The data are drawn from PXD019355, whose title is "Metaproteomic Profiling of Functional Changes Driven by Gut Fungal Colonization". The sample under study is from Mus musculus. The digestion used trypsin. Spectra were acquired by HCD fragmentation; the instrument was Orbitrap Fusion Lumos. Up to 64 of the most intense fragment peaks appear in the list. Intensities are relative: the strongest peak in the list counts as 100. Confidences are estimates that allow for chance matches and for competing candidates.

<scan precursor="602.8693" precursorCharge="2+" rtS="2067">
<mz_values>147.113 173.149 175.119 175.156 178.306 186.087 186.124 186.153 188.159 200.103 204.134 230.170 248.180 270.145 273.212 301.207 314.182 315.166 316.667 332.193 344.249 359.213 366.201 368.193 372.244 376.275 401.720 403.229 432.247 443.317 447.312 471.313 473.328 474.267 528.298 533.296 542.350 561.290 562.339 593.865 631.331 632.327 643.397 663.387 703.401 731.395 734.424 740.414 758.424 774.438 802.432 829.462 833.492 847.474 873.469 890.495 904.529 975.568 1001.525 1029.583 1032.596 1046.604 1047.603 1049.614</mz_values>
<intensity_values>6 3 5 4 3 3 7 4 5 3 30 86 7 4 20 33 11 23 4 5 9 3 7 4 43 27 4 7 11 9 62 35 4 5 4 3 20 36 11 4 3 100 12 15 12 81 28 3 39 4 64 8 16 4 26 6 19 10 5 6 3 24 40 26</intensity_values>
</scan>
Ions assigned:
- 230.170: cleaved tag
- 273.212: a1
- 301.207: b1
- 344.249: a2
- 372.244: b2
- 376.275: y1
- 443.317: a3
- 447.312: y2
- 471.313: b3
- 542.350: b4
- 562.339: y3
- 593.865: prec-H2O²⁺
- 643.397: b5
- 663.387: y4
- 734.424: y5
- 740.414: b6-H2O
- 758.424: b6
- 829.462: b7
- 833.492: y6
- 904.529: y7
ID: [TMT6plex]-AAVATDAK[TMT6plex] - firm
Mods: a TMT 6/10/11-plex tag on the N-terminus and a TMT 6/10/11-plex tag on K8
Monoisotopic mass: 1203.7229 Da
Mass error: +1.0 ppm
Intensity explained: 44%
Bonds covered: 7 of 7
Source protein: Glutathione hydrolase 1 proenzyme (Ggt1, Q60928)
Position in protein: 40-47
Order taken from the database: none